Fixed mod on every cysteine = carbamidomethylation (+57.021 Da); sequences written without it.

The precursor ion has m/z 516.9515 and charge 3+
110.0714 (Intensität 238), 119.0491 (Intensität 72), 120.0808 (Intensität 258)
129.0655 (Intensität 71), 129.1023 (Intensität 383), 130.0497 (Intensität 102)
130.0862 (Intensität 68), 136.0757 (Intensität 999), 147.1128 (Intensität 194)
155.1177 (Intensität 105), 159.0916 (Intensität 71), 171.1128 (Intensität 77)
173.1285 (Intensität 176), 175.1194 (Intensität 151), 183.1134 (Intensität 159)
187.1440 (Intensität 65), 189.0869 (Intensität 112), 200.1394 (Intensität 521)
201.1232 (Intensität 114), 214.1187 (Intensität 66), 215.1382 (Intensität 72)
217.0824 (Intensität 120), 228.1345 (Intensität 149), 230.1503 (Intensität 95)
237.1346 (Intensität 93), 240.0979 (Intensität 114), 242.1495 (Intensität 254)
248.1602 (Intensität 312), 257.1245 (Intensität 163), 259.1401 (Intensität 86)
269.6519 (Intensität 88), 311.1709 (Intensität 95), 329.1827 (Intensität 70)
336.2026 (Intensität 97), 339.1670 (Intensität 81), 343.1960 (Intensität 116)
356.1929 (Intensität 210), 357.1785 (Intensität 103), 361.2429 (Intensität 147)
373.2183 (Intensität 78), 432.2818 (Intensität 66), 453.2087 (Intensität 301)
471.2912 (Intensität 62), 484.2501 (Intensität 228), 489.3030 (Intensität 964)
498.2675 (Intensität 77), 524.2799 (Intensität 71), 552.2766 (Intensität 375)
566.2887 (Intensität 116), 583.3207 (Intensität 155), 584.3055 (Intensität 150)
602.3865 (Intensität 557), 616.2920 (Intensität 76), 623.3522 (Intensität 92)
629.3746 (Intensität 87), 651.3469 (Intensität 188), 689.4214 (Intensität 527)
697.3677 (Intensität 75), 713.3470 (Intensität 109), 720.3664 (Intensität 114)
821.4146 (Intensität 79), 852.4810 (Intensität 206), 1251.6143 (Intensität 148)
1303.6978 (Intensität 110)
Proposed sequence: NLQQVNYSIGALTK, firm, 99%
PTMs: none
Formula: C68H113N19O22
Cleavages seen: 12 of 13
Order not fixed by the main ion series: N1-L2
Interpreted peaks: 129.0655 (internal-GA) | 129.1023 (y1-H2O) | 130.0862 (y1-NH3) | 136.0757 (Imm-Y) | 147.1128 (y1) | 171.1128 (internal-IG) | 173.1285 (internal-SI-CO) | 183.1134 (internal-SI-H2O) | 187.1440 (internal-LT-CO) | 200.1394 (a2) | 201.1232 (internal-SI) | 214.1187 (internal-VN) | 215.1382 (internal-LT) | 228.1345 (b2) | 230.1503 (y2-H2O) | 242.1495 (internal-LQ) | 248.1602 (y2) | 257.1245 (internal-QQ) | 329.1827 (internal-SIGA) | 339.1670 (b3-NH3) | 343.1960 (internal-GALT) | 356.1929 (b3) | 361.2429 (y3) | 432.2818 (y4) | 471.2912 (y5-H2O) | 484.2501 (b4) | 489.3030 (y5) | 566.2887 (b5-NH3) | 583.3207 (b5) | 602.3865 (y6) | 689.4214 (y7) | 697.3677 (b6) | 852.4810 (y8) | 1303.6978 (y12-H2O)

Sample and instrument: Sample origin: Nematostella vectensis. Proteins were subjected to digestion with trypsin. Data were collected on Q Exactive. Peaks come from MaxQuant's processed lists, in which most multiply charged fragments are given as 1+.